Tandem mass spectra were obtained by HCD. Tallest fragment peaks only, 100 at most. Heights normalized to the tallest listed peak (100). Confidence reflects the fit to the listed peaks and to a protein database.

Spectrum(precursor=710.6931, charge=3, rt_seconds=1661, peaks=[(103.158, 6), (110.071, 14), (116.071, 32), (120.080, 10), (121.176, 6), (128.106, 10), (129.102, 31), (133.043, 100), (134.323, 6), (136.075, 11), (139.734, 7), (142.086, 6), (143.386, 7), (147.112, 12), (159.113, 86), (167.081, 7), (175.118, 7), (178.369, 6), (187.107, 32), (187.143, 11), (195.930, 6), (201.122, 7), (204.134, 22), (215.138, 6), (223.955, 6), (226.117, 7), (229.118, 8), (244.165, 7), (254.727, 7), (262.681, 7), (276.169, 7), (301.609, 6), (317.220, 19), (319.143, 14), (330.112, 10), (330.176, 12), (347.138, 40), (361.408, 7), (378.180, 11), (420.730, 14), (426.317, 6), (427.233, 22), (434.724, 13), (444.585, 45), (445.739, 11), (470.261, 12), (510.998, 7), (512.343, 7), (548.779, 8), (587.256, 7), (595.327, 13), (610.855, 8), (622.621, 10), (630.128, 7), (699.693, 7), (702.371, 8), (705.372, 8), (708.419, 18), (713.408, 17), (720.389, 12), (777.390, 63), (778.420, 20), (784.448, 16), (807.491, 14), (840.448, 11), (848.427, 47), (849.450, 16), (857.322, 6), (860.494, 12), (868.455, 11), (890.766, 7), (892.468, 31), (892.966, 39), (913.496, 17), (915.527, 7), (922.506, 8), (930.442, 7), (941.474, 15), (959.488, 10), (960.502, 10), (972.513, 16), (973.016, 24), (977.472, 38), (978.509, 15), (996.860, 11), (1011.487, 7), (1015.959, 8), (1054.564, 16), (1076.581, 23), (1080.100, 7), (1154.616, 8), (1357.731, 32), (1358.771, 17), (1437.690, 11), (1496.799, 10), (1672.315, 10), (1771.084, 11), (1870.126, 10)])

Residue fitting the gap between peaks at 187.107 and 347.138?
The step is 160.031; cysteine (C) with carbamidomethylation has residue mass 160.031 and matches it.

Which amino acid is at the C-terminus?
Lysine, symbol K.

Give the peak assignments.
147.112	y1
204.134	y2
317.220	y3
159.113	y3^2
777.390	y8
848.427	y9
977.472	y10
892.468	y18^2
187.107	b2
347.138	b3
129.102	y1-H2O
378.180	b7-H2O^2
319.143	a3
330.176	internal SNK
427.233	internal PSNK
133.043	C(cam) immonium
892.966	y18^2 13C

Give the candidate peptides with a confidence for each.
1) SVC[+57.0215]PSNKPAIVEAGGM[+15.9949]QALGK [very high, 99%]